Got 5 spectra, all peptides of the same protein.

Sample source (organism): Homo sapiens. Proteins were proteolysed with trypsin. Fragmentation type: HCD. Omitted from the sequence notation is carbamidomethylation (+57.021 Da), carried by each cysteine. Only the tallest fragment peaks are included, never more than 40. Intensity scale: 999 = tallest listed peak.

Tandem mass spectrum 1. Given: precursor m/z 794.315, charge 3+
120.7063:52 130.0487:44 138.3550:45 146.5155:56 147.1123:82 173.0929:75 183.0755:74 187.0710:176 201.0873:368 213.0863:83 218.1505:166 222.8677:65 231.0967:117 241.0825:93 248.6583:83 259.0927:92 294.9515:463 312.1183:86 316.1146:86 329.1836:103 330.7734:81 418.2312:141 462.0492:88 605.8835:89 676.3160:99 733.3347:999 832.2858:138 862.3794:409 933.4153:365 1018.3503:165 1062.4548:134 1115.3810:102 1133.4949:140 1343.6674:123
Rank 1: EEGEQ[Deamidated]EEGETEAEAEGEEAEAK [99%]
Matched peaks:
m/z 147.1123: y1+
m/z 218.1505: y2+
m/z 418.2312: y4+
m/z 676.3160: y6+
m/z 733.3347: y7+
m/z 862.3794: y8+
m/z 933.4153: y9+
m/z 1062.4548: y10+
m/z 1133.4949: y11+
m/z 259.0927: b2+
m/z 316.1146: b3+
m/z 832.2858: b7+
m/z 1018.3503: b9+
m/z 329.1836: y3-H2O+
m/z 241.0825: b2-H2O+
m/z 231.0967: a2+
m/z 173.0929: int(EA-CO)
m/z 183.0755: int(EA-H2O)
m/z 187.0710: int(EG)
m/z 201.0873: int(EA)

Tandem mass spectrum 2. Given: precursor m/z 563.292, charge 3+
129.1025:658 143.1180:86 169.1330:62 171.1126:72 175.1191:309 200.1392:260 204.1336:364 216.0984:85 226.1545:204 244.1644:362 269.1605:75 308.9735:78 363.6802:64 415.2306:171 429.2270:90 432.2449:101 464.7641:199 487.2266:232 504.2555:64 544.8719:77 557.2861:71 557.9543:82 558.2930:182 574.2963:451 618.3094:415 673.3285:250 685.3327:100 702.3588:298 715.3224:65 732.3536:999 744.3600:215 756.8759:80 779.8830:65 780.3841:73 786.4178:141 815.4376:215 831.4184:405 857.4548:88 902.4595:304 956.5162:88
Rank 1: GSRKEDIAVNGEVEGK [99%]
Matched peaks:
m/z 204.1336: y2+
m/z 432.2449: y4+
m/z 618.3094: y6+
m/z 732.3536: y7+
m/z 831.4184: y8+
m/z 902.4595: y9+
m/z 558.2930: b5+
m/z 673.3285: b6+
m/z 786.4178: b7+
m/z 857.4548: b8+
m/z 429.2270: b8++
m/z 956.5162: b9+
m/z 129.1025: y1-H2O+
m/z 715.3224: y7-NH3+
m/z 557.2861: parent-H2O+++
m/z 143.1180: int(AV-CO)
m/z 171.1126: int(AV)

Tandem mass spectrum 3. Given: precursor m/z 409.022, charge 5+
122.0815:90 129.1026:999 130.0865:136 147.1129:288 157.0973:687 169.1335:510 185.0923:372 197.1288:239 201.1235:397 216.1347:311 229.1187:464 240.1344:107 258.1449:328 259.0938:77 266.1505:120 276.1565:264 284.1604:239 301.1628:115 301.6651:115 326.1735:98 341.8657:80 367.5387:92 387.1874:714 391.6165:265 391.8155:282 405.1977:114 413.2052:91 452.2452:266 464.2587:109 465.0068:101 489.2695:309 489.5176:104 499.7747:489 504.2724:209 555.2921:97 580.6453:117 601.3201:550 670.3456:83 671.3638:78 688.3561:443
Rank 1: SPVEEKGKSPVSKSPVEEK [99%]
Matched peaks:
m/z 147.1129: y1+
m/z 276.1565: y2+
m/z 405.1977: y3+
m/z 504.2724: y4+
m/z 601.3201: y5+
m/z 301.1628: y5++
m/z 688.3561: y6+
m/z 452.2452: y8++
m/z 391.6165: y18^5
m/z 185.0923: b2+
m/z 284.1604: b3+
m/z 413.2052: b4+
m/z 670.3456: b6+
m/z 129.1026: y1-H2O+
m/z 130.0865: y1-NH3+
m/z 258.1449: y2-H2O+
m/z 387.1874: y3-H2O+
m/z 266.1505: b3-H2O+
m/z 157.0973: a2+
m/z 169.1335: int(PV-CO)
m/z 197.1288: int(PV)
m/z 201.1235: int(VE-CO)
m/z 216.1347: int(KS)
m/z 229.1187: int(VE)
m/z 259.0938: int(EE)
m/z 326.1735: int(PVE)
m/z 391.8155: y18^5 M+1

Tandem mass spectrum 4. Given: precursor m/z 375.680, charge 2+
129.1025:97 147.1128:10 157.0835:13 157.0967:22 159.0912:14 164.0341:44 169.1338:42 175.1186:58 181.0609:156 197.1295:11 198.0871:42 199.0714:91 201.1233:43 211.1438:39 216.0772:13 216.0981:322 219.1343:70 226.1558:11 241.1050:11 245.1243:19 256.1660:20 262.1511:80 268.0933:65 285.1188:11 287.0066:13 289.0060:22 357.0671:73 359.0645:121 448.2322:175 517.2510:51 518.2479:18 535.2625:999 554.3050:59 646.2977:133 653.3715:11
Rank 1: SQSWSR [95%]
Matched peaks:
m/z 175.1186: y1+
m/z 262.1511: y2+
m/z 448.2322: y3+
m/z 535.2625: y4+
m/z 216.0981: b2+
m/z 245.1243: y2-NH3+
m/z 517.2510: y4-H2O+
m/z 646.2977: y5-NH3+
m/z 198.0871: b2-H2O+
m/z 199.0714: b2-NH3+
m/z 285.1188: b3-H2O+
m/z 159.0912: immonium W

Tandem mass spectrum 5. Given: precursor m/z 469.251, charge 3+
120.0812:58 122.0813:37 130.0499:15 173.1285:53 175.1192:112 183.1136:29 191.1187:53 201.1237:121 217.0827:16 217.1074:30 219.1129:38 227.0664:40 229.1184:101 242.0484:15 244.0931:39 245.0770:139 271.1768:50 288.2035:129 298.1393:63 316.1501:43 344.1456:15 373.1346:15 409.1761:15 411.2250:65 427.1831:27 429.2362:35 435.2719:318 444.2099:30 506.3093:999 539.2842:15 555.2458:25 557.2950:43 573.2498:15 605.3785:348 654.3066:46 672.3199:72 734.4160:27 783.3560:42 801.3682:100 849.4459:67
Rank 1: VQ[Deamidated]SLQDEVAFLR [98%]
Matched peaks:
m/z 175.1192: y1+
m/z 288.2035: y2+
m/z 435.2719: y3+
m/z 506.3093: y4+
m/z 605.3785: y5+
m/z 734.4160: y6+
m/z 849.4459: y7+
m/z 229.1184: b2+
m/z 316.1501: b3+
m/z 429.2362: b4+
m/z 557.2950: b5+
m/z 672.3199: b6+
m/z 801.3682: b7+
m/z 271.1768: y2-NH3+
m/z 298.1393: b3-H2O+
m/z 411.2250: b4-H2O+
m/z 539.2842: b5-H2O+
m/z 654.3066: b6-H2O+
m/z 783.3560: b7-H2O+
m/z 201.1237: a2+
m/z 191.1187: int(AF-CO)
m/z 217.0827: int(Q[Deamidated]S)
m/z 219.1129: int(AF)
m/z 227.0664: int(DE-H2O)
m/z 244.0931: int(QD)
m/z 245.0770: int(DE)
m/z 344.1456: int(DEV)
m/z 373.1346: int(QDE)
m/z 444.2099: int(SLQD)
m/z 120.0812: immonium F

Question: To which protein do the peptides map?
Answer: Neurofilament medium polypeptide (NEFM, P07197).

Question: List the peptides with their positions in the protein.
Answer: SQSWSR (37-42), VQSLQDEVAFLR (224-235), EEGEQEEGETEAEAEGEEAEAK (562-583), SPVEEKGKSPVSKSPVEEK (659-677), GSRKEDIAVNGEVEGK (794-809).

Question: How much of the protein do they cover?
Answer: Together they cover 75 out of 916 residues (8%).